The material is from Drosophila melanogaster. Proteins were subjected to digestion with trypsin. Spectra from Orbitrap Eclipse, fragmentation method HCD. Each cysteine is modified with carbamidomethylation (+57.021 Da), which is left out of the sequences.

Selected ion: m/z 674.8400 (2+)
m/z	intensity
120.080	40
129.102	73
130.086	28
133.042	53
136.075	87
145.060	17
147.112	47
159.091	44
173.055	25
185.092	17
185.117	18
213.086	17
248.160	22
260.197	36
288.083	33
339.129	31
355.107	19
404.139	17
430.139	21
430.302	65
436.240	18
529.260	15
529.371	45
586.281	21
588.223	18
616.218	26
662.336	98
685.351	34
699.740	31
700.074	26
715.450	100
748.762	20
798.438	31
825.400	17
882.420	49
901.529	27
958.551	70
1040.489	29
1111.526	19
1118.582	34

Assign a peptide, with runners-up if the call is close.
{"ETCGWWVGIIK": "99%"}

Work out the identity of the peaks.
[(147.11, "y1 +K"), (260.20, "y2 +I"), (430.30, "y4 +GI"), (529.37, "y5 +V"), (715.45, "y6 +W"), (901.53, "y7 +W"), (958.55, "y8 +G"), (1118.58, "y9 +C"), (129.10, "y1-H2O"), (130.09, "y1-NH3"), (213.09, "b2-H2O"), (430.14, "b4-H2O"), (616.22, "b5-H2O"), (404.14, "internal-CGW"), (133.04, "Imm-C(cam)"), (159.09, "Imm-W")]